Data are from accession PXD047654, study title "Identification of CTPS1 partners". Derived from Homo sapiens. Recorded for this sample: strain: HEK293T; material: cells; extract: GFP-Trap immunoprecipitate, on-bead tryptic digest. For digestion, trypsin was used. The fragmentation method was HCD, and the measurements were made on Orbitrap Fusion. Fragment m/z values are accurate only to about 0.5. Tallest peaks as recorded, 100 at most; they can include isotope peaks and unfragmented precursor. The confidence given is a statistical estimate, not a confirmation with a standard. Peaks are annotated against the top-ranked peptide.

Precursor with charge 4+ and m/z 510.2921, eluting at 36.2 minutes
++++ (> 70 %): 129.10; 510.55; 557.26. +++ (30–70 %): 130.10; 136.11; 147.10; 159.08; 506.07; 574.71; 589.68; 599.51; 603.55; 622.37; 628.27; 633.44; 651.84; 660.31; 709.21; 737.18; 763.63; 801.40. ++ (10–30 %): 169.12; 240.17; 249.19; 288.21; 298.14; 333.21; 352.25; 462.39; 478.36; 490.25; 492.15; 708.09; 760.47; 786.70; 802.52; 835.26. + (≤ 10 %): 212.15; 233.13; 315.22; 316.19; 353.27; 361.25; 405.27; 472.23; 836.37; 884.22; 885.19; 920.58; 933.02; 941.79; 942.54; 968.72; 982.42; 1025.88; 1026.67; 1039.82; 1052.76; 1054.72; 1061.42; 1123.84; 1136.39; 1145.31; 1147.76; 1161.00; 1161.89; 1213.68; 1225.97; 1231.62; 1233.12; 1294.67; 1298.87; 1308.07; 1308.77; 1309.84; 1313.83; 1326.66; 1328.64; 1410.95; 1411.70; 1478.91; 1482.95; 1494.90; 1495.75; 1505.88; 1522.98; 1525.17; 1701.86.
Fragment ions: y1 = 147.10; y3 = 361.25; y4 = 490.25; y10++ = 599.51; y12++ = 737.18; y13++ = 786.70; y14++ = 835.26; y14+++ = 557.26; y4-H2O = 472.23; b2-NH3 = 240.17; y1-H2O or b2++ = 129.10; p-H2O++++ = 506.07
Interpretation: QQLPVFKHRDSIVETLK (confidence 0.99)
Molecular formula: C92H152N26O26; Matched intensity: 29%; Cleavages seen: 7 of 16; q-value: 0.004; Protein match: ATP-dependent RNA helicase DHX29 (DHX29, Q7Z478); Taxon: Homo sapiens; Measured neutral mass: 2037.139 Da; Residues whose order the peaks leave open: Q1-L3, F6-K7, H8-V13, T15-L16